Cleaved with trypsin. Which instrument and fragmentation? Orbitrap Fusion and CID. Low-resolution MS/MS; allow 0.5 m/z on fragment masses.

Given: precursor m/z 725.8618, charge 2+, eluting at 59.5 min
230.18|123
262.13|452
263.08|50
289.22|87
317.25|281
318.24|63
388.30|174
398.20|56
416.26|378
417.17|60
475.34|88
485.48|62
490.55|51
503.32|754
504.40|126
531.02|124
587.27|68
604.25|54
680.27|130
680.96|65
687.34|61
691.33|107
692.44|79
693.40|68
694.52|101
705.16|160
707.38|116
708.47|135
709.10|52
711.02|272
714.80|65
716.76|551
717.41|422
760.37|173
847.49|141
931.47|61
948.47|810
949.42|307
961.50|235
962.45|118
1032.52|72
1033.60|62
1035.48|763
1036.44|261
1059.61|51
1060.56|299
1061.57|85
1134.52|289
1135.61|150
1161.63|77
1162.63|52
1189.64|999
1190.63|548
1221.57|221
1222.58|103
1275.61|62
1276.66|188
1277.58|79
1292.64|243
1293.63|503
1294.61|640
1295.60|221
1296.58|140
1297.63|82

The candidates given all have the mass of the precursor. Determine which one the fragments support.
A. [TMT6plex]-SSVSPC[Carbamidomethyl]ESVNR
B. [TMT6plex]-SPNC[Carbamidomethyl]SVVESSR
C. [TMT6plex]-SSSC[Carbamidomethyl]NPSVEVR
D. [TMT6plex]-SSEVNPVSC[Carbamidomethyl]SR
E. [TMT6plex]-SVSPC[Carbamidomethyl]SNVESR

The answer is E. Number of matched b and y ions: 12 for A, 6 for B, 4 for C, 6 for D and 16 for E.

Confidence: very high, 99%
Peak identities:
262.13  y2
604.25  y5
691.33  y6
948.47  y8
1035.48  y9
1134.52  y10
317.25  b1
416.26  b2
503.32  b3
760.37  b5
847.49  b6
961.50  b7
1060.56  b8
1189.64  b9
1276.66  b10
587.27  y5-NH3
931.47  y8-NH3
398.20  b2-H2O
289.22  a1
388.30  a2
475.34  a3
1032.52  a8
1161.63  a9
716.76  precursor-H2O 2+
417.17  b2 isotope
504.40  b3 isotope
949.42  y8 isotope
962.45  b7 isotope
1036.44  y9 isotope
1061.57  b8 isotope
1135.61  y10 isotope
1190.63  b9 isotope
1277.58  b10 isotope